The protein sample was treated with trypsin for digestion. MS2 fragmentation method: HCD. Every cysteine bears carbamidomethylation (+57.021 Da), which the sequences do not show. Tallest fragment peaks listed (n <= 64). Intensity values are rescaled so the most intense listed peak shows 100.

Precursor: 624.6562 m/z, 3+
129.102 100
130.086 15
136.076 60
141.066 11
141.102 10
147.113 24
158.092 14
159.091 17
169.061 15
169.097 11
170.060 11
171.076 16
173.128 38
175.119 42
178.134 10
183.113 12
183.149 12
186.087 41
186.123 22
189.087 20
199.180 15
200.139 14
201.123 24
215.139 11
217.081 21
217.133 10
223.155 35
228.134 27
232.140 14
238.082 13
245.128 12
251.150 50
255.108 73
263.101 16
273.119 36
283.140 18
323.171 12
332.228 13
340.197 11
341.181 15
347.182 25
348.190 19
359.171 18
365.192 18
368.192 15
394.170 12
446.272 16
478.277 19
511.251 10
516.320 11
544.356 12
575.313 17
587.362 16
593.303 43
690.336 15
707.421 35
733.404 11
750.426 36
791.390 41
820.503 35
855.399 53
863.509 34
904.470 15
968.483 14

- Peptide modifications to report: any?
  No, none to report.

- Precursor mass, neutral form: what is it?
  The m/z less the proton mass (1.00728), all multiplied by 3, is 1870.947 Da.

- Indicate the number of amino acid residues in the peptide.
  16 residues.

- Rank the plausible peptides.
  {"HLNLDFDLITDENGKK": "99%"}

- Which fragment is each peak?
  - y(1)-H2O, 129.102
- y(1)-NH3, 130.086
- y(1), 147.113
- a(2), 223.155
- b(2), 251.150
- y(3), 332.228
- b(3)-H2O, 347.182
- b(3), 365.192
- y(4), 446.272
- b(4), 478.277
- y(5), 575.313
- b(5), 593.303
- y(6), 690.336
- y(7), 791.390
- b(7), 855.399
- y(8), 904.470
- b(8), 968.483

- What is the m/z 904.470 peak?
  At m/z 904.470: y(8), corresponding to the last 8 residues (ITDENGKK), charge 1+.